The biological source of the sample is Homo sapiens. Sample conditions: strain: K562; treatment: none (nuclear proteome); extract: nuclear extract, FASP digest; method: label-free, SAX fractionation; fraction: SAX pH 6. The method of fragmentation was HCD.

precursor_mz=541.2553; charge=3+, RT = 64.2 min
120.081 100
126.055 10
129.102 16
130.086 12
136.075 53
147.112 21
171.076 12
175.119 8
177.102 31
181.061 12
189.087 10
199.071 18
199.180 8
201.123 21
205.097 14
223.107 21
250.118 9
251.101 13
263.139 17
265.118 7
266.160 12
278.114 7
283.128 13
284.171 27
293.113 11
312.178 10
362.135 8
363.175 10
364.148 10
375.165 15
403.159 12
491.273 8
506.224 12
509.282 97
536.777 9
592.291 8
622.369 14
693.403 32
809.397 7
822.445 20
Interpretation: ESGFESYEALPQHK
Est. probability: 99%
Runners-up: none found
Modified residues: none | Formula: C72H104N18O25 | Error: +1.3 ppm | Backbone bonds with an ion: 7 of 13 | Species: Homo sapiens | Observed mass: 1620.744 Da
Assignments:
ion	m/z
y1+	147.112
y2+	284.171
y4+	509.282
y5+	622.369
y6+	693.403
y7+	822.445
y9++	536.777
y1-H2O+	129.102
y1-NH3+	130.086
y2-H2O+	266.160
y4-H2O+	491.273
y10-H2O++	592.291
b2-H2O+	199.071
b4-H2O+	403.159
a2+	189.087
internal GF-CO	177.102
internal GF	205.097
internal SY-CO	223.107
internal SY	251.101
internal YE-CO	265.118
internal YE	293.113
internal PQH	363.175
internal FES	364.148
F immonium	120.081
Y immonium	136.075